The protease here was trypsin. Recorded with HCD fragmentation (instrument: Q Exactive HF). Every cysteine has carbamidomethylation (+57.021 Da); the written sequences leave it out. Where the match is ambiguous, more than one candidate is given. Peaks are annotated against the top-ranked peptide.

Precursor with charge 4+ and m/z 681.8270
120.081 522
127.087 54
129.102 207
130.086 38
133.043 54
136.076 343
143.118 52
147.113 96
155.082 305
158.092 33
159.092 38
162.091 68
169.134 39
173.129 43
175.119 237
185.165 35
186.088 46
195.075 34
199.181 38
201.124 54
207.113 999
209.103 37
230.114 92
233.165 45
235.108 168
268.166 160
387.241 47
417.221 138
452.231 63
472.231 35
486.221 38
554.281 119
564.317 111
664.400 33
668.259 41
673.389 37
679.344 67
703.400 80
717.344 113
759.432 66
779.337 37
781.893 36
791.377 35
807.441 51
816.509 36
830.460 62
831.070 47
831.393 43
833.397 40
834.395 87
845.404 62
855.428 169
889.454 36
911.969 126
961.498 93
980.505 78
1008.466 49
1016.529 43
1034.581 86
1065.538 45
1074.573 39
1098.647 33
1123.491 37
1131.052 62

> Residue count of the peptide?
A total of 22 residues.

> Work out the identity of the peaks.
imm. F at 120.08, imm. C(cam) at 133.04, y1-NH3 at 158.09, y1 at 175.12, a2 at 207.11, AH internal at 209.10, TQ internal at 230.11, b2 at 235.11, y4 at 564.32, y5 at 679.34, y12(2+) at 781.89, y6 at 807.44, y13(2+) at 855.43, y14(2+) at 911.97, y15(2+) at 980.51, y8 at 1034.58, y18(2+) at 1131.05

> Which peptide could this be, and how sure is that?
1. SFTQDDAHIFCRPDQVKDEFLR, near certain

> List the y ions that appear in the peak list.
y1, y4, y5, y6, y8, y12, y13, y14, y15 and y18.

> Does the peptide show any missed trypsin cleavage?
The count is 1, after K17.